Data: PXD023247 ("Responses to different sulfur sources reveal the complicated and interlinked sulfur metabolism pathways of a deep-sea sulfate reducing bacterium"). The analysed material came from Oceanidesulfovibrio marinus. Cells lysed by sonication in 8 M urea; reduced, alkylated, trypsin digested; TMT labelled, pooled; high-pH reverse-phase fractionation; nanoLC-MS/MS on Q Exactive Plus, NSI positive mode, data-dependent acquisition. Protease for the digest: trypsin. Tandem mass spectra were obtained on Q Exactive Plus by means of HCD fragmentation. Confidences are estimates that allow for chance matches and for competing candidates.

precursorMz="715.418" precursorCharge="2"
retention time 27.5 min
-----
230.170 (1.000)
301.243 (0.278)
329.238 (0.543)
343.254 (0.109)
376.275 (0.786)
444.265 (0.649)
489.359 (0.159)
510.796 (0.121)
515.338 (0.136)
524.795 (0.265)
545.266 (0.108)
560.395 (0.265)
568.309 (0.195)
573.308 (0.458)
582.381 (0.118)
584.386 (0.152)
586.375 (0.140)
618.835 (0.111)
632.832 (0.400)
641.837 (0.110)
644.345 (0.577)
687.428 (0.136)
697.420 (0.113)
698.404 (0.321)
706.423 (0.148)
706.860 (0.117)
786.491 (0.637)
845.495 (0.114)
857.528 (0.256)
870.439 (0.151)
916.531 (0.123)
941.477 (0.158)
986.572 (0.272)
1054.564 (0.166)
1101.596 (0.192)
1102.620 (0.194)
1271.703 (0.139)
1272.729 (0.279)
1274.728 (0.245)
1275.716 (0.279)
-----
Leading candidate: [TMT6plex]-VDEAPQ[Deamidated]AIK[TMT6plex] - very high
Mods: a TMT 6/10/11-plex tag on the N-terminus, deamidation on Q6 and a TMT 6/10/11-plex tag on K9 | Formula: C58[13C]8H110N12[15N]2O20 | Calculated mass: 1428.8230 Da | Intensity explained: 61% | Taxon: Oceanidesulfovibrio marinus
Fragment annotation:
230.170 → whole tag
301.243 → a_1
329.238 → b_1
376.275 → y_1
444.265 → b_2
489.359 → y_2
560.395 → y_3
573.308 → b_3
644.345 → b_4
786.491 → y_5
857.528 → y_6
870.439 → b_6
941.477 → b_7
986.572 → y_7
1054.564 → b_8
1101.596 → y_8